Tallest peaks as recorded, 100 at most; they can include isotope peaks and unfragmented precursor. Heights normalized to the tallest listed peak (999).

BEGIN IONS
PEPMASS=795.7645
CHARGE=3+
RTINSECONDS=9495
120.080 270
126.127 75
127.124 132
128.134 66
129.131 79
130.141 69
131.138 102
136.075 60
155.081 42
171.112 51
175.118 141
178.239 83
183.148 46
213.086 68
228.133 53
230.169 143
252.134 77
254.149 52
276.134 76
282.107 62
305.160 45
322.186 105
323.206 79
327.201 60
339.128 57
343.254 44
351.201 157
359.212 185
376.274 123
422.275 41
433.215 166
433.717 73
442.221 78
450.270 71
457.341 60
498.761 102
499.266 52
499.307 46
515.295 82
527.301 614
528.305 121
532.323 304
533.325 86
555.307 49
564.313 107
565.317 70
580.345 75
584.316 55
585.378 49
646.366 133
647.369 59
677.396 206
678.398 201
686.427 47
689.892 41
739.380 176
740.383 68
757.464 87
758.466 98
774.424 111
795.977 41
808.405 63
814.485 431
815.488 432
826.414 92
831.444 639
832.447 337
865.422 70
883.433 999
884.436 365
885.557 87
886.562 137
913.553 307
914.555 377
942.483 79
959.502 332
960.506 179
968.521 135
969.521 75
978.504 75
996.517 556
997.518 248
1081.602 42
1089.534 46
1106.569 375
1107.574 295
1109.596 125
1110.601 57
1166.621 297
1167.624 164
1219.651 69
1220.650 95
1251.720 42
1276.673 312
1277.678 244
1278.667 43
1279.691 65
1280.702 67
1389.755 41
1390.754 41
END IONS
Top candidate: [TMT6plex]-EPAPDSGLLGLFQGQNPLFR
ID confidence: 99%
Modifications: a TMT 6/10/11-plex tag on the N-terminus
Molecular formula: C106[13C]4H170N27[15N]O31
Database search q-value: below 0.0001
Source protein: Isochorismatase domain containing 2 (A0ABI7ZZG6)
Organism: Felis catus
Measured neutral mass: 2384.272 Da
Labelled peaks:
- 120.080: immonium F
- 126.127: reporter
- 127.124: reporter
- 128.134: reporter
- 129.131: reporter
- 130.141: reporter
- 131.138: reporter
- 171.112: int. GL
- 175.118: y1
- 213.086: int. PD
- 230.169: tag ion
- 276.134: int. FQ
- 305.160: y2-NH3
- 322.186: y2
- 359.212: b1
- 499.307: a3
- 515.295: y4-NH3
- 527.301: b3
- 528.305: b3+i
- 532.323: y4
- 533.325: y4+i
- 646.366: y5
- 647.369: y5+i
- 739.380: b5
- 740.383: b5+i
- 774.424: y6
- 808.405: b6-H2O
- 826.414: b6
- 831.444: y7
- 832.447: y7+i
- 865.422: b7-H2O
- 883.433: b7
- 884.436: b7+i
- 942.483: y8-NH3
- 959.502: y8
- 960.506: y8+i
- 968.521: a8
- 969.521: a8+i
- 978.504: b8-H2O
- 996.517: b8
- 997.518: b8+i
- 1081.602: a9
- 1089.534: y9-NH3
- 1106.569: y9
- 1107.574: y9+i
- 1109.596: b9
- 1110.601: b9+i
- 1166.621: b10
- 1167.624: b10+i
- 1219.651: y10
- 1220.650: y10+i
- 1276.673: y11
- 1277.678: y11+i
- 1389.755: y12
- 1390.754: y12+i

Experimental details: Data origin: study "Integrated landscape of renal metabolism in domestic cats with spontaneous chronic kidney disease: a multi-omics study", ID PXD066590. Taxonomy: Felis catus. Proteins were cut into peptides with trypsin. Which instrument? Orbitrap Fusion Lumos.